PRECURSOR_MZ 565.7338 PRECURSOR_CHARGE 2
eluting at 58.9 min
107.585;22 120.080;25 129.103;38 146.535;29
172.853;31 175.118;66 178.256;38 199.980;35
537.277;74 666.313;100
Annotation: 175.118 is y1, 537.277 is y4, 666.313 is y5, 120.080 is immonium F
First choice: ADMM(+15.99)ESQFR (low); ADM(+15.99)MESQFR (very low)
Too few site-determining ions to place the modification firmly.
Measured neutral mass: 1129.453 Da

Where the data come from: Sample conditions: organism: Saccharomyces cerevisiae. The protease used was trypsin. Fragmentation method: HCD.